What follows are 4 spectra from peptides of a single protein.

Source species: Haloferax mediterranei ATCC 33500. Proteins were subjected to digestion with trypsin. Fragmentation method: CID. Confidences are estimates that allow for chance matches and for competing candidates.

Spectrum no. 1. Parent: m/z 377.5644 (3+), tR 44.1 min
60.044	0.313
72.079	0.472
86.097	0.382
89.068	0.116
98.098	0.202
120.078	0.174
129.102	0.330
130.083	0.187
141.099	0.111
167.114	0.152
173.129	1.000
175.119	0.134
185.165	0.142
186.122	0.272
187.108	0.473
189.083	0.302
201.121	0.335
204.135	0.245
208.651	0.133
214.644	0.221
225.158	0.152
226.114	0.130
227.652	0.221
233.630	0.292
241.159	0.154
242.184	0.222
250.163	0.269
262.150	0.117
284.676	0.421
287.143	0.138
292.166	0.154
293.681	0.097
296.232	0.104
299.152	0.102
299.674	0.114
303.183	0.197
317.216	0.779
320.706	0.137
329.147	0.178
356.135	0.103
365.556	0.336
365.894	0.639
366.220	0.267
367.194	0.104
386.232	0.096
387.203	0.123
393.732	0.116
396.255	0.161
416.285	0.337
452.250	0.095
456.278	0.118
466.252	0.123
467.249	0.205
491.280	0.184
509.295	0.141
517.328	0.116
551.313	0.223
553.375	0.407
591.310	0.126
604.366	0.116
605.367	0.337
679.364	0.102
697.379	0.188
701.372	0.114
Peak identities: y2 +GK = 204.135, y3 +L = 317.216, y4 +V = 416.285, y4++ = 208.651, y5 +T = 517.328, y6 +S = 604.366, y10++ = 509.295, b2 +LK = 242.184, b4 +DV = 456.278, y1-H2O = 129.102, y1-NH3 = 130.083, y2-H2O = 186.122, y2-NH3 = 187.108, y5-H2O++ = 250.163, y6-H2O++ = 293.681, b2-NH3 = 225.158, b7-H2O = 697.379, imm S = 60.044, imm V = 72.079, imm L/I = 86.097
Proposed peptide: LKDVASTVLGK (prob. 99%)

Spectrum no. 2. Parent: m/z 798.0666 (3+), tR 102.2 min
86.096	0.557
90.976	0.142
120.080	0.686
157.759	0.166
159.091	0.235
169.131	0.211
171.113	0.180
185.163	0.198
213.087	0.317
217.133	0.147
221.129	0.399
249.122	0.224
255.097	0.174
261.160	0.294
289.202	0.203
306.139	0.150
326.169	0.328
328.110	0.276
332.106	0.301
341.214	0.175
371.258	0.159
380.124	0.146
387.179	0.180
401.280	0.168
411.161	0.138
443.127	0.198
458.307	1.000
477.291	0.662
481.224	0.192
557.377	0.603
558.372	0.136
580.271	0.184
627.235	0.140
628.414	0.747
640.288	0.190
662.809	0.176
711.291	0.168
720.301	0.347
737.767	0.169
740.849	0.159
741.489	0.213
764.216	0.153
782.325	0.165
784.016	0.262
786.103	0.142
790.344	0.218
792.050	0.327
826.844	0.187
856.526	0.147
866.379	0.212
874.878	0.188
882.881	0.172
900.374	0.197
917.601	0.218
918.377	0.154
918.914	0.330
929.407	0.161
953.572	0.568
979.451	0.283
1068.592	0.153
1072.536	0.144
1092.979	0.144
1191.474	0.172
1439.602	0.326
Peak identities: y3 +LIR = 401.280, y4 +G = 458.307, y5 +V = 557.377, y6 +A = 628.414, y7 +L = 741.489, y7++ = 371.258, y8 +D = 856.526, y9 +P = 953.572, y9++ = 477.291, y10 +D = 1068.592, y19++ = 1072.536, b2 +FT = 249.122, b3 +G = 306.139, b7 = 866.379, b8 +I = 979.451, b12 = 1439.602, b12++ = 720.301, b15++ +PDL = 882.881, b8-H2O++ = 481.224, b12-H2O++ = 711.291, a2 = 221.129, precursor-H2O+++ = 792.050, internal-AV = 171.113, internal-DP = 213.087, internal-FI = 261.160, internal-PDL = 326.169, internal-DPD = 328.110, internal-SED = 332.106, internal-LAVG = 341.214, imm L/I = 86.096, imm F = 120.080
Proposed peptide: FTGFEHFIESEDPDLAVGLIR (prob. 99%)

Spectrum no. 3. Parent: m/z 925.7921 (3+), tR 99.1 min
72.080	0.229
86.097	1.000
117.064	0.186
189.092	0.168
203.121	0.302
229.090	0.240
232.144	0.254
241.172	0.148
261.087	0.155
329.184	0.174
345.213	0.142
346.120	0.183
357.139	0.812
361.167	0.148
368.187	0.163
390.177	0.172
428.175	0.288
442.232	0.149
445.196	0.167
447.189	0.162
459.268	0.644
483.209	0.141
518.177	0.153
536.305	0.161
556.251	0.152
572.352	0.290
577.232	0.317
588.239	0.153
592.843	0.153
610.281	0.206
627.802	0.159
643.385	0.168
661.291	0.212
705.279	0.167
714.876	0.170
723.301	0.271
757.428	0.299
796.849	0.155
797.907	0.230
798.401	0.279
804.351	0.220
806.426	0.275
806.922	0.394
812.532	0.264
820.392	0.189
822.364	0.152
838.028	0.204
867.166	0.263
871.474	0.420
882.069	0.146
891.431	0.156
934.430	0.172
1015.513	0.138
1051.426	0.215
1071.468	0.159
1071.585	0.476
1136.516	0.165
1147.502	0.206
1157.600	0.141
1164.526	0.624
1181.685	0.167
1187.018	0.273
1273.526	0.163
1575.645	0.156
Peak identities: y2 +GR = 232.144, y4 +NL = 459.268, y5 +I = 572.352, y6 +A = 643.385, y7 +N = 757.428, y8 +N = 871.474, y10 +SL = 1071.585, y10++ = 536.305, y11++ +L = 592.843, y16++ = 806.426, b4 = 447.189, b6 +EF = 723.301, b7 +V = 822.364, b9 +ND = 1051.426, b10 +L = 1164.526, y16-NH3++ = 797.907, b6-H2O = 705.279, b7-H2O = 804.351, b10-NH3 = 1147.502, a2 = 203.121, internal-PSGD = 357.139, internal-PSGDA = 428.175, internal-VNDL = 442.232, internal-VSEE = 445.196, imm V = 72.080, imm L/I = 86.097, y16++ 13C = 806.922
Proposed peptide: MVSEEFVNDLPSGDALSLNNAINLGR (prob. 99%)

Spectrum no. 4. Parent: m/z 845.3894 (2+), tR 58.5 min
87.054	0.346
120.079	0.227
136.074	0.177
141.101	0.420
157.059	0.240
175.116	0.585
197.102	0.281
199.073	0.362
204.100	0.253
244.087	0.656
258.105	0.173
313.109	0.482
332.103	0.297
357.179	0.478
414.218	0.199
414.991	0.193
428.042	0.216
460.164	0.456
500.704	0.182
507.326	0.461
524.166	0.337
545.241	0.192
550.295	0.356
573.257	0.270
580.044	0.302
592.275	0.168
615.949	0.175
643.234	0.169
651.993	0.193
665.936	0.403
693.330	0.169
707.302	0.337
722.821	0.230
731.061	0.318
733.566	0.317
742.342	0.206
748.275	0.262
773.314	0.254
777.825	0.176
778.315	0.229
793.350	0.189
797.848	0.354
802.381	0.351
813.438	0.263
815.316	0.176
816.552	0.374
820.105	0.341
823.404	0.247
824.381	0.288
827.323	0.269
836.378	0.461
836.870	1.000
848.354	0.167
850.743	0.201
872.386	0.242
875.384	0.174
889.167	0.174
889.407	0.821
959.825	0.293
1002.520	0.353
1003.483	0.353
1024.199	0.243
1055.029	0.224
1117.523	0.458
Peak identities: y1 +R = 175.116, y4 +EFV = 550.295, y6 +HD = 802.381, y7 +S = 889.407, y8 +L = 1002.520, y9 +D = 1117.523, b4 = 460.164, b5 +L = 573.257, y7-NH3 = 872.386, b2-H2O = 199.073, b3-H2O = 313.109, precursor-H2O++ = 836.378, precursor-NH3++ = 836.870, imm N = 87.054, imm F = 120.079
Proposed peptide: DTNELDLSHDEFVR (prob. 99%)

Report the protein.
Nucleotide pyrophosphatase (HFX_1590, I3R4Y6).

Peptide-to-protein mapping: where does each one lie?
DTNELDLSHDEFVR (73-86), FTGFEHFIESEDPDLAVGLIR (171-191), LKDVASTVLGK (277-287), MVSEEFVNDLPSGDALSLNNAINLGR (297-322).

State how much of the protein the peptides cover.
The peptides cover 72 of the 515 residues, i.e. 14%.